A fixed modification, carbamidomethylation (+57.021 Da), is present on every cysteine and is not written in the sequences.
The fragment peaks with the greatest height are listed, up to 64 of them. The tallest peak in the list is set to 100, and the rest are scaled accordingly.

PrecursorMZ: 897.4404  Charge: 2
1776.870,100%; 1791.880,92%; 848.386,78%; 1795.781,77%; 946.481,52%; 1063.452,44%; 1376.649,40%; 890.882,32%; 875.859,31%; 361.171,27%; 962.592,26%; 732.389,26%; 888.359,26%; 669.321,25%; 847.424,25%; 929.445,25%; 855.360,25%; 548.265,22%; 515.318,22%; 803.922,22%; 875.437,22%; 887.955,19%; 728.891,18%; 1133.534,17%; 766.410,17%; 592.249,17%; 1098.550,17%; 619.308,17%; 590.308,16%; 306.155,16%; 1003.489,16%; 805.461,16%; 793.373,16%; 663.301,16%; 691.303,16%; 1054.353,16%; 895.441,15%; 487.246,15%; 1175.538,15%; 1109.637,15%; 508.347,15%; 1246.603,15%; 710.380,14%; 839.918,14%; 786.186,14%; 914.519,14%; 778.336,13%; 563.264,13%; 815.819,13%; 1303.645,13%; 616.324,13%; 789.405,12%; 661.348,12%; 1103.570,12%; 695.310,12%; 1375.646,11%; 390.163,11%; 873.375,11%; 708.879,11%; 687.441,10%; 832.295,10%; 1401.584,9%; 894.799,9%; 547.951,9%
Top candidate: AALYELADVGVEQEMR
P(correct): 0.99
Modifications: none
Elemental formula: C77H124N20O27S
Error: -0.2 ppm
Bonds covered: 9 of 15
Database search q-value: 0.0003
Source protein: Cation efflux protein transmembrane domain-containing protein (PDIGIT_LOCUS10073, A0A9W4XX25)
Organism: Periconia digitata
Peaks accounted for: 306.155: y2, 563.264: y4, 848.386: y7, 1133.534: y10, 1246.603: y11, 1375.646: y12, 548.265: b5, 661.348: b6, 732.389: b7, 847.424: b8, 946.481: b9, 1003.489: b10, 929.445: y8-H2O

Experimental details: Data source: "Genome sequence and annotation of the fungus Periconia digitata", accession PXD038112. Organism(s): Periconia digitata. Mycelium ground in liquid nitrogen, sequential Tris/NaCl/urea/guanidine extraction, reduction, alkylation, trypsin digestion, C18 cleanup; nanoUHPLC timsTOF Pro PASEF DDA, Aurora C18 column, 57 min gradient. The sample: strain: Y3 (CNCM I-4278); material: mycelium. The protease here was trypsin. Run on timsTOF Pro.